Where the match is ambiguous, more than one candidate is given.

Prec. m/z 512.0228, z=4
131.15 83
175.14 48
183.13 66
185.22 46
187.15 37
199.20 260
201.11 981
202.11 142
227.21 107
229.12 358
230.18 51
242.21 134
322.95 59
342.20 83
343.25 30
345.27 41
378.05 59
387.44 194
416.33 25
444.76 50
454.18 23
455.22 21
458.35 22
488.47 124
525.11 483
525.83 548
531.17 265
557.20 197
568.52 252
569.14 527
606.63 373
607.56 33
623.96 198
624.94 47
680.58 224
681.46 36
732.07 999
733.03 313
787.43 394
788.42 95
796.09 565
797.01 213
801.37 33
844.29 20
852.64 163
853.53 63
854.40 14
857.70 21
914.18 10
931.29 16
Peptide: DLILQCLDDKDESIRLR
Chance of being right: 0.99
PTMs: none | Formula: C86H149N25O30S | Calculated monoisotopic mass: 2044.0623 Da | Error: -0.1 ppm | Explained intensity: 54% | Cleavages seen: 12 of 16 | Source protein: AP-3 complex subunit delta-1 (Ap3d1, O54774) | Residues: 343-359 | Species: Mus musculus | Neutral mass: 2044.062 Da | Order not shown by the fragments: D1-L2, D8-K10, R15-L16
Assignments:
* 175.14 = y1 +R
* 557.20 = y4 +IRL
* 322.95 = y5++ +S
* 387.44 = y6++ +E
* 444.76 = y7++ +D
* 623.96 = y10++ +DDK
* 416.33 = y10+++
* 680.58 = y11++ +L
* 454.18 = y11+++
* 732.07 = y12++ +C
* 488.47 = y12+++
* 796.09 = y13++ +Q
* 531.17 = y13+++
* 852.64 = y14++ +L
* 606.63 = y15+++ +I
* 229.12 = b2 +DL
* 342.20 = b3 +I
* 801.37 = b14++
* 201.11 = a2

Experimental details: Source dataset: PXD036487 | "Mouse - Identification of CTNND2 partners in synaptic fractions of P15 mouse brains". Species of origin: Mus musculus. Sample details: strain: Swiss; material: brain synaptic membrane fraction; time: postnatal day 15. Protein digestion was performed with trypsin. MS instrument: Orbitrap Fusion | fragmentation: HCD. The fragment scans are low resolution (about ±0.5 m/z).